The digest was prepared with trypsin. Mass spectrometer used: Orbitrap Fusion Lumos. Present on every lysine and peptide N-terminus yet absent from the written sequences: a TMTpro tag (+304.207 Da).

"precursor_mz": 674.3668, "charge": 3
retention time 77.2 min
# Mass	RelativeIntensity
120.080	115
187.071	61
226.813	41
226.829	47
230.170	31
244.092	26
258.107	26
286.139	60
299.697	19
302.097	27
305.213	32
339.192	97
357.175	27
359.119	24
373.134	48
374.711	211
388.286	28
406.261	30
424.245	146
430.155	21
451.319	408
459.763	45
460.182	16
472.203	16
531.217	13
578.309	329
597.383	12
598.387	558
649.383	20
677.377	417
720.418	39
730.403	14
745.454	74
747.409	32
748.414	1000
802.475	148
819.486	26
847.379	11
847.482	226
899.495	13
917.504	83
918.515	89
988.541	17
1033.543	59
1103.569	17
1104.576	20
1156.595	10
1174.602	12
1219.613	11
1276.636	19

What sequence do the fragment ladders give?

Charge 3+ and m/z 674.3668 put the neutral mass of the precursor at 2020.079 Da.

y ions read from the C-terminal end; the starting point is water plus a proton (19.018):
y1 451.319: +432.301 = K(+304.21)
y2 598.387: +147.068 = F
y3 745.454: +147.067 = F
y4 802.475: +57.021 = G
y5 917.504: +115.029 = D
y6 988.541: +71.037 = A
y7 1103.569: +115.028 = D
y8 1174.602: +71.033 = A
Subtracting the last y ion from MH+: 846.48 = an unread stretch

b ions in order from the N-terminus, measured from a proton (1.007):
b1 406.261: +405.254 = T with the terminal +304.21
b3 578.309: +172.048 = a gap, perhaps D + G
b4 677.377: +99.068 = V
b5 748.414: +71.037 = A
b6 847.482: +99.068 = V
b7 918.515: +71.033 = A
b8 1033.543: +115.028 = D
b9 1104.576: +71.033 = A
b10 1219.613: +115.037 = D
b11 1276.636: +57.023 = G
Going from the last b ion to the whole peptide (MH+ minus water): 726.44 = an unread stretch

So far the sequence reads T[gap 172.048]VAVADADGFFK, with masses in place of the unread parts.

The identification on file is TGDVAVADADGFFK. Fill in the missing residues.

GD weighs 172.048, for the gap of 172.048.
Calculated mass 2020.076 Da; observed 2020.079 Da.

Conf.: very strong
Labelled peaks:
| m/z | ion |
|---|---|
| 451.319 | y1 |
| 598.387 | y2 |
| 299.697 | y2(2+) |
| 745.454 | y3 |
| 802.475 | y4 |
| 917.504 | y5 |
| 988.541 | y6 |
| 1103.569 | y7 |
| 1174.602 | y8 |
| 406.261 | b1 |
| 578.309 | b3 |
| 677.377 | b4 |
| 748.414 | b5 |
| 847.482 | b6 |
| 918.515 | b7 |
| 1033.543 | b8 |
| 1104.576 | b9 |
| 1219.613 | b10 |
| 1276.636 | b11 |
| 899.495 | y5-H2O |
| 1156.595 | y8-H2O |
| 730.403 | b5-H2O |
| 649.383 | a4 |
| 720.418 | a5 |
| 819.486 | a6 |
| 187.071 | internal-AD |
| 244.092 | internal-ADG |
| 258.107 | internal-ADA |
| 286.139 | internal-DVA |
| 302.097 | internal-DAD |
| 357.175 | internal-AVAD |
| 359.119 | internal-DADG |
| 373.134 | internal-ADAD |
| 120.080 | immonium F |
| 305.213 | tag ion |